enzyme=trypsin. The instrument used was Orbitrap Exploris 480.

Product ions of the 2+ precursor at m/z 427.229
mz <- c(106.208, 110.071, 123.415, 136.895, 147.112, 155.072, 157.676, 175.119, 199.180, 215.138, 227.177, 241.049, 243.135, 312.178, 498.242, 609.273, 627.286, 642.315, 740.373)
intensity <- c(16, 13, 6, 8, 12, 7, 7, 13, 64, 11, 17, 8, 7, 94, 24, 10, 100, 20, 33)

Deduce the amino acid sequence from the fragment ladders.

The precursor, m/z 427.229 with charge state 2+, has neutral mass 852.443 Da.

y series, read from the C-terminus, beginning at water plus a proton (19.018):
y1 175.119: +156.101 = R
y2 312.178: +137.059 = H
y ion 498.242: +186.064 = tentatively W, or A + D, or E + G, order unknown
y ion 627.286: +129.044 = E
y ion 740.373: +113.087 = L/I
MH+ - last y ion: 113.08 = L/I

That gives LLE[186.064 Da]HR; these steps do not settle the rest. Read L as L or I.

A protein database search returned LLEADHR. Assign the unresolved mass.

186.064 Da is AD, whose residues add up to 186.064.
The whole peptide comes to 852.445 Da, against 852.443 measured.

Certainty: confident, 99%
Fragment annotation:
627.29 y5
312.18 y2
199.18 a2
740.37 y6
498.24 y4
227.18 b2
110.07 immonium H
175.12 y1
215.14 int LE-28
609.27 y5-18
243.14 int LE